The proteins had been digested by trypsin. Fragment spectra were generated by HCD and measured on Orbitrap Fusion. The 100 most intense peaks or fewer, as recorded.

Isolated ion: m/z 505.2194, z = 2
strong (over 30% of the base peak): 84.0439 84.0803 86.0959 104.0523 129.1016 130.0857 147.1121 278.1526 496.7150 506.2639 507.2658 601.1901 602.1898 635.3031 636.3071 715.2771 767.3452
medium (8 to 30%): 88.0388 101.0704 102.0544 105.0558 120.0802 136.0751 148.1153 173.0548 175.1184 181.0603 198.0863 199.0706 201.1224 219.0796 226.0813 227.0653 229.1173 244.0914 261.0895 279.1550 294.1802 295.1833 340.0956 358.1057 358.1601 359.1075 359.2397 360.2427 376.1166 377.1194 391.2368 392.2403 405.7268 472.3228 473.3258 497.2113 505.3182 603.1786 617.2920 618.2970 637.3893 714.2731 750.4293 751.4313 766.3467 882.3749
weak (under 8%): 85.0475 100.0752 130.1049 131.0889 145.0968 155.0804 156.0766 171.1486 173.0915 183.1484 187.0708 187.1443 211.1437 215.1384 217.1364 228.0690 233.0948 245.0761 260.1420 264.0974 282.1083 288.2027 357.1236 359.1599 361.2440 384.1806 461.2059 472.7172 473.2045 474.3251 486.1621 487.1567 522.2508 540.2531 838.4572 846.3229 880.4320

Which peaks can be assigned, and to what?
84.0439 -> E-H2O immonium; 84.0803 -> K-NH3 immonium; 85.0475 -> E-H2O immonium M+1; 86.0959 -> L/I immonium; 88.0388 -> D immonium; 101.0704 -> a1; 102.0544 -> E immonium; 104.0523 -> M immonium; 105.0558 -> M immonium M+1; 129.1016 -> y1-H2O; 130.0857 -> y1-NH3; 130.1049 -> y1-H2O M+1; 131.0889 -> y1-NH3 M+1; 147.1121 -> y1; 148.1153 -> y1 M+1; 201.1224 -> int DL-CO; 226.0813 -> b2-H2O; 227.0653 -> b2-NH3; 228.0690 -> b2-NH3 M+1; 229.1173 -> int DL; 233.0948 -> int ME-CO; 244.0914 -> b2; 245.0761 -> int ED; 260.1420 -> y2-H2O; 261.0895 -> int ME; 278.1526 -> y2; 279.1550 -> y2 M+1; 357.1236 -> b3-H2O; 358.1057 -> b3-NH3; 358.1601 -> int EDL; 359.1599 -> int EDL M+1; 376.1166 -> int DME; 377.1194 -> int DME M+1; 391.2368 -> y3; 486.1621 -> b4-H2O; 601.1901 -> b5-H2O; 617.2920 -> y5-H2O; 635.3031 -> y5; 714.2731 -> b6-H2O; 766.3467 -> y6

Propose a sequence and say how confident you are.
QDMEDLMK
Assignment confidence: 0.95
Could also be: n/a